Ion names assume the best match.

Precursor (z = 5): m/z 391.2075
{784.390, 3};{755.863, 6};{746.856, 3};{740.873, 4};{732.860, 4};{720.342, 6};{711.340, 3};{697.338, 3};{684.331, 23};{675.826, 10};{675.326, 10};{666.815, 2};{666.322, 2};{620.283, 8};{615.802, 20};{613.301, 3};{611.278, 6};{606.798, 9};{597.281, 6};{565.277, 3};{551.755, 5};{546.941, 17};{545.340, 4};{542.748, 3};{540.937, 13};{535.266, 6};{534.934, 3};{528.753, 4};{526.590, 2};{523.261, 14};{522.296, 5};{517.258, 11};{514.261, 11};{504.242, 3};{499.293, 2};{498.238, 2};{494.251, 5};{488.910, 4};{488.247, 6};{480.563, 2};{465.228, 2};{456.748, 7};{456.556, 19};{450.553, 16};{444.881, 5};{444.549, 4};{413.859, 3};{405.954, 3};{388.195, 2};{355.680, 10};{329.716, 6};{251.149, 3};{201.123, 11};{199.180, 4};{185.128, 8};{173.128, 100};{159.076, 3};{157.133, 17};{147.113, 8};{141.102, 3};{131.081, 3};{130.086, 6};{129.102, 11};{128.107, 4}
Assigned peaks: 147.11 is y1 +K, 615.80 is y10²⁺, 684.33 is y11²⁺ +H, 456.56 is y11³⁺, 740.87 is y12²⁺ +L, 494.25 is y12³⁺, 784.39 is y13²⁺ +S, 523.26 is y13³⁺, 546.94 is y14³⁺ +A, 201.12 is b2 +SL, 129.10 is y1-H2O, 130.09 is y1-NH3, 606.80 is y10-H2O²⁺, 675.33 is y11-H2O²⁺, 173.13 is a2, 131.08 is internal AS-CO, 157.13 is internal LA-CO, 159.08 is internal AS, 185.13 is internal LA, 251.15 is internal LH, 675.83 is y11-H2O²⁺+i
Proposed peptide: SLLASLHTSRSAYH(+57.02)SHK, 0.35; or SLLASLHTSRSAYHSH(+57.02)K, 0.35

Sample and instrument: For digestion, trypsin was used. Spectra were acquired by HCD fragmentation; the instrument was Orbitrap Exploris 480.